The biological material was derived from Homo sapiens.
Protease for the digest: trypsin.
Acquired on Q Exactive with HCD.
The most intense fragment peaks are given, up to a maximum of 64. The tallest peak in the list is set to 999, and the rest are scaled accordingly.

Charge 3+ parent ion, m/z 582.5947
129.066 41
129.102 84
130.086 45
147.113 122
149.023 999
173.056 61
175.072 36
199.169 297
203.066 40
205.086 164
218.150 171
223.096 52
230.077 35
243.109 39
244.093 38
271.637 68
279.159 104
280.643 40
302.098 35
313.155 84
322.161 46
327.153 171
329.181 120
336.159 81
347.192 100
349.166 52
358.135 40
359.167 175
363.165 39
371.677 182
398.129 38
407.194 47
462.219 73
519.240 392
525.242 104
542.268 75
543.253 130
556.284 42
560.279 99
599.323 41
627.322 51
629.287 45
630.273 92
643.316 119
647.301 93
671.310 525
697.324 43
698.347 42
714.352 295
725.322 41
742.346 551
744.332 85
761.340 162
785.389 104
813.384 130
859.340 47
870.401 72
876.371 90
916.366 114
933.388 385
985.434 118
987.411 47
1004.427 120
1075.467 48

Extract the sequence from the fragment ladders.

The precursor has m/z 582.5947 and charge 3+, which gives a neutral mass of 1744.762 Da.

y ladder from the C-terminus, baseline water + proton = 19.018:
y1 147.113: +128.095 = K
y2 218.150: +71.037 = A
y3 347.192: +129.042 = E
y4 462.219: +115.027 = D
y5 519.240: +57.021 = G
y6 647.301: +128.061 = Q
y7 761.340: +114.039 = N
y8 876.371: +115.031 = D
y9 933.388: +57.017 = G
y10 1004.427: +71.039 = A
y11 1075.467: +71.040 = A
Whole peptide (MH+) minus the last y ion: 670.30 = residues left unassigned

b series (read from the N-terminus; start 1.007, a proton):
b2 203.066: +202.059 = a mass that would fit A + M, or D + S
b3 359.167: +156.101 = R
b5 543.253: +184.086 = a mass that would fit P + S
b6 671.310: +128.057 = Q
b7 742.346: +71.036 = A
b8 813.384: +71.038 = A
b9 870.401: +57.017 = G
b10 985.434: +115.033 = D

Partial sequence: <202.059>R<184.086>QAAGDNQGDEAK.

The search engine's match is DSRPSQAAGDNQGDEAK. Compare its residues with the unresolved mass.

The gap of 202.059 is DS, calculated 202.059.
The gap of 184.086 is PS, calculated 184.085.
The peptide's calculated mass is 1744.761 Da.

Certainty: secure
Fragment assignments: 129.066 int AG, 129.102 y(1)-H2O, 130.086 y(1)-NH3, 147.113 y(1), 173.056 int GD, 175.072 a(2), 203.066 b(2), 218.150 y(2), 230.077 int DN, 243.109 int NQ, 244.093 int AGD, 302.098 int GDE, 327.153 b(6)-H2O(2+), 329.181 y(3)-H2O, 336.159 b(6)(2+), 347.192 y(3), 358.135 int DNQ, 359.167 b(3), 363.165 b(7)-NH3(2+), 371.677 b(7)(2+), 407.194 b(8)(2+), 462.219 y(4), 519.240 y(5), 525.242 b(5)-H2O, 543.253 b(5), 629.287 y(6)-H2O, 630.273 y(6)-NH3, 643.316 a(6), 647.301 y(6), 671.310 b(6), 714.352 a(7), 725.322 b(7)-NH3, 742.346 b(7), 761.340 y(7), 785.389 a(8), 813.384 b(8), 859.340 y(8)-NH3, 870.401 b(9), 876.371 y(8), 916.366 y(9)-NH3, 933.388 y(9), 985.434 b(10), 1004.427 y(10), 1075.467 y(11)